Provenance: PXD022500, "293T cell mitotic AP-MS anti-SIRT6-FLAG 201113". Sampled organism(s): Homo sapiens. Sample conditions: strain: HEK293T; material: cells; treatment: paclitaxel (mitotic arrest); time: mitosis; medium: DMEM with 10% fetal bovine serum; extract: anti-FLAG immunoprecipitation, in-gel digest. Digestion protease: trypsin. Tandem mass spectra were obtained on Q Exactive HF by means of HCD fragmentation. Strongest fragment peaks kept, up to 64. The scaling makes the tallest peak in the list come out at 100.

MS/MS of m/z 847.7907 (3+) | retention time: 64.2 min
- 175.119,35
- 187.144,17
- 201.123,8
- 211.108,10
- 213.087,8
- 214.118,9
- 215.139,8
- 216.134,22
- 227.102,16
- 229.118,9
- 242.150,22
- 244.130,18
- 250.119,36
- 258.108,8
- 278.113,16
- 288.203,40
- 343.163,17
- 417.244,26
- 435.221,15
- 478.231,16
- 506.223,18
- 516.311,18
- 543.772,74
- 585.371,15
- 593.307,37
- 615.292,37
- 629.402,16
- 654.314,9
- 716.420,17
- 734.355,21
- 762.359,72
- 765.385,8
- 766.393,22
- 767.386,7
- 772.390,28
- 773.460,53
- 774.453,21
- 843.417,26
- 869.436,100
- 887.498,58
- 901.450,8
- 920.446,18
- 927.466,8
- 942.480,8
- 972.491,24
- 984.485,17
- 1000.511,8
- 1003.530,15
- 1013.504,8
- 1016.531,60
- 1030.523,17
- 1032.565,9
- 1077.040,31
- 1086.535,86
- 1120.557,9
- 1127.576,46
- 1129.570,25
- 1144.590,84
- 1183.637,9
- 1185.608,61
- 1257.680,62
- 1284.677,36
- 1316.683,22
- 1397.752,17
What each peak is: 1086.54 (b9); 1144.59 (y10); 543.77 (b9^2); 762.36 (b6); 1257.68 (y11); 1185.61 (b10); 1016.53 (y9); 887.50 (y8); 773.46 (y7); 1127.58 (b20^2); 288.20 (y2); 593.31 (b10^2); 615.29 (b5); 1284.68 (b11); 175.12 (y1); 417.24 (y3); 972.49 (b8); 216.13 (a2); 242.15 (int IQ); 516.31 (y4); 244.13 (b2); 1397.75 (b12); 716.42 (y6); 478.23 (b4); 629.40 (y5); 211.11 (int VE-H2O); 214.12 (int NV); 1032.57 (y18^2); 229.12 (int VE); 201.12 (int SL); 258.11 (int QE)
Call: [Carbamidomethyl]-SVYAHFPINVVIQENGSLVEIR
Certainty: 0.60
Precursor neutral mass: 2540.350 Da